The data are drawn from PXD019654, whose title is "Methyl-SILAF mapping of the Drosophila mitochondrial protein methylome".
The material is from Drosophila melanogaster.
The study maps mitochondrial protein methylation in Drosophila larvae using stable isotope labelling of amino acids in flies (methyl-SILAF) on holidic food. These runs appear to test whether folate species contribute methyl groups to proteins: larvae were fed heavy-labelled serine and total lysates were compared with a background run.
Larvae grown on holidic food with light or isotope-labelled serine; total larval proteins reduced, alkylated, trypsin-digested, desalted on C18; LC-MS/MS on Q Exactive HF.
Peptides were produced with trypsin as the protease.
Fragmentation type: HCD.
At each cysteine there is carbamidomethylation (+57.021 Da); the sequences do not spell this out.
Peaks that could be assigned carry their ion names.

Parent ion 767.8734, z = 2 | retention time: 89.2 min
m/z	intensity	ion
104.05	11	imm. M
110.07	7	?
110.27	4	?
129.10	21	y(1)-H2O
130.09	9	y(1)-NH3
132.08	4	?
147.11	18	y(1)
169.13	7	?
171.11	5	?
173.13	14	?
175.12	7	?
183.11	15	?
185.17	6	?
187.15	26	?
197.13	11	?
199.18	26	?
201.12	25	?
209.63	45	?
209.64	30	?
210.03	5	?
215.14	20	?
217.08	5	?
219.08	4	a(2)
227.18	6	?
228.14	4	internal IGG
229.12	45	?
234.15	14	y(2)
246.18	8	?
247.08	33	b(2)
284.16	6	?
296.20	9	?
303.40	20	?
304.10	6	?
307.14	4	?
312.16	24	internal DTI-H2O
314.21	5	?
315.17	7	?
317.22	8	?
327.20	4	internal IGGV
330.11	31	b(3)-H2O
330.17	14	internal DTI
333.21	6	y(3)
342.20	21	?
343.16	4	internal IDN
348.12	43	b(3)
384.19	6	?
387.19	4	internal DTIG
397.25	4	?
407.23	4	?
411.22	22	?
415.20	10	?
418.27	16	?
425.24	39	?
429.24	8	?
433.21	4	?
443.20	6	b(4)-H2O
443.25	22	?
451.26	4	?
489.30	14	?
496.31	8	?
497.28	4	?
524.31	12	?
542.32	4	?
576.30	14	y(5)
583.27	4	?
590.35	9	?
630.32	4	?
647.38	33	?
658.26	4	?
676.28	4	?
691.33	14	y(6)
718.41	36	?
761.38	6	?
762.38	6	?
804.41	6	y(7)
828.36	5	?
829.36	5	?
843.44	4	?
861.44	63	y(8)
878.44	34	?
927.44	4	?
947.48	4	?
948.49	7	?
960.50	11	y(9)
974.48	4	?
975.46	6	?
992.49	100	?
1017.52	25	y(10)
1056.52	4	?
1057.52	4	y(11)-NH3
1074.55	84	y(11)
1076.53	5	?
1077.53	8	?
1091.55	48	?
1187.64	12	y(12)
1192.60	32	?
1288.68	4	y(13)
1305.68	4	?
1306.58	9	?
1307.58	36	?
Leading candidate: MDTIGGVGIDNEVSK
How sure: 90%
Modified residues: none; Molecular formula: C63H107N17O25S; Calculated mass: 1533.7345 Da; Precursor error: -1.4 ppm; Source protein: Dihydrolipoyl dehydrogenase (Dld, Q9VVL7); Protein positions: 241-255; Neutral mass: 1533.732 Da; Cleavage: one end was not made by the enzyme; Order taken from the database: M1-D2, N11-E12